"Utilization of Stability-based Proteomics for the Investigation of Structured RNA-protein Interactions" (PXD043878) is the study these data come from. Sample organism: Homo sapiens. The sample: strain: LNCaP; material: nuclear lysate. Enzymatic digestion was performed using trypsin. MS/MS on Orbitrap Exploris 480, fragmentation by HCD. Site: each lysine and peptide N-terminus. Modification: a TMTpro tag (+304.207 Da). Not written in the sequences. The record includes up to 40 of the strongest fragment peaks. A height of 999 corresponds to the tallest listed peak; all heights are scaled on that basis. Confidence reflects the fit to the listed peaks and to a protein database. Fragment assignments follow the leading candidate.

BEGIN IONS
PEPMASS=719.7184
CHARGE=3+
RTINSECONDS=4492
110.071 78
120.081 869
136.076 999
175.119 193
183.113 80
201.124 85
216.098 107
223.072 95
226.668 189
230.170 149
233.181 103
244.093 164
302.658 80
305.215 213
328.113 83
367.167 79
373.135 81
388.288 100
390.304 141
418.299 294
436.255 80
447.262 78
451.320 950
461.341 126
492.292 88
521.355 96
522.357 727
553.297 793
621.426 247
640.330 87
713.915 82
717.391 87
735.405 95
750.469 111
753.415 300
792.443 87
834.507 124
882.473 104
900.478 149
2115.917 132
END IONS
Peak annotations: 120.081: immonium F; 136.076: immonium Y; 183.113: int(SL-18); 201.124: int(SL); 216.098: int(TN); 244.093: int(NE); 305.215: cleaved tag; 373.135: int(NEE); 390.304: a1; 418.299: b1; 451.320: y1; 522.357: y2; 553.297: b2; 621.426: y3; 640.330: b3; 735.405: b4-18; 750.469: y4; 753.415: b4; 882.473: b5-18; 900.478: b5
Candidate sequences:
1. LC(+31.99)SLFYTNEEVAK (fairly high)
Elemental formula: C84[13C]14H155N17[15N]4O30S | Theoretical neutral mass: 2156.1321 Da | Precursor error: +0.6 ppm | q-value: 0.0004 | Protein: Matrin-3 (MATR3, P43243) | Protein positions: 805-817 | Precursor neutral mass: 2156.133 Da | Order not shown by the fragments: Y6-E9